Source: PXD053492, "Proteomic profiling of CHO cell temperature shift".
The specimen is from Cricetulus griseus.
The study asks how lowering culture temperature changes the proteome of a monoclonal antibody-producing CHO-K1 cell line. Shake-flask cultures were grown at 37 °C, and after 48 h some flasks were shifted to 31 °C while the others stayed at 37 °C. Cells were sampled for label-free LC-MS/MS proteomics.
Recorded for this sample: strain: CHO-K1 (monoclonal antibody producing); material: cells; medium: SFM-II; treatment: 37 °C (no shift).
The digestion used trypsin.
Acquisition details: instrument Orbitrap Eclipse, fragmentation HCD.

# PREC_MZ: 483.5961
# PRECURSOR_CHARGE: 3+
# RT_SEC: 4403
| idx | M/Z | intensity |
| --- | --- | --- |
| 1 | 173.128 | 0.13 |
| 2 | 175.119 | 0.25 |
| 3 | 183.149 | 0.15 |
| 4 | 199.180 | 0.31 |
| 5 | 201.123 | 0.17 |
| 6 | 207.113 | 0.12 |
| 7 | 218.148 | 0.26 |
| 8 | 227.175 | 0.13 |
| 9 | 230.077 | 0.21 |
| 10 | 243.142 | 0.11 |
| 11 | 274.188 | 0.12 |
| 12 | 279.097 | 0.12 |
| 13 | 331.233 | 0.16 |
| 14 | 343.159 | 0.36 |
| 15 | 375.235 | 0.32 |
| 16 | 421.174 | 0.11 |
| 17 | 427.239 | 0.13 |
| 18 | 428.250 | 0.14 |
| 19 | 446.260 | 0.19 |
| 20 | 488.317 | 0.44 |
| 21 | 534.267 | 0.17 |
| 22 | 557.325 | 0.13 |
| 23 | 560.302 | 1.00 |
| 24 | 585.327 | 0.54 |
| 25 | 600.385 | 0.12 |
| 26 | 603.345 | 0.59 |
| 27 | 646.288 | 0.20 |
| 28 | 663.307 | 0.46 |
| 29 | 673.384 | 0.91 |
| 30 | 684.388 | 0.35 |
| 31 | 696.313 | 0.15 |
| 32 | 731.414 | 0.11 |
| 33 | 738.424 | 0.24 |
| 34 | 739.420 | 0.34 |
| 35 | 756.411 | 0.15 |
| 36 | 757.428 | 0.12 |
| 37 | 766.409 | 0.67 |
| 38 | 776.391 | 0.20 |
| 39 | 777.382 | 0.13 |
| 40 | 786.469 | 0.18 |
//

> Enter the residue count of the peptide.
Peptide length = 12 residues.

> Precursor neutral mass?
Taking the proton mass 1.00728 off the m/z and then multiplying by 3 gives 1447.766 Da.

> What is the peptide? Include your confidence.
NKYQELINDIAK
Estimated probability: 99%

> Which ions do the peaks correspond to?
- y2+, 218.148
- y3+, 331.233
- y4+, 446.260
- y5+, 560.302
- y6+, 673.384
- y7+, 786.469
- b2+, 243.142
- b4+, 534.267
- b5+, 663.307
- b6+, 776.391
- y2-NH3+, 201.123
- y4-H2O+, 428.250
- b5-NH3+, 646.288
- int(IND), 343.159
Likely co-fragmented peptide: KVEEVVYDLSIR (3+), giving y1+ 175.119, y3+ 375.235, y4+ 488.317, y5+ 603.345, b6+ 684.388, y6+ 766.409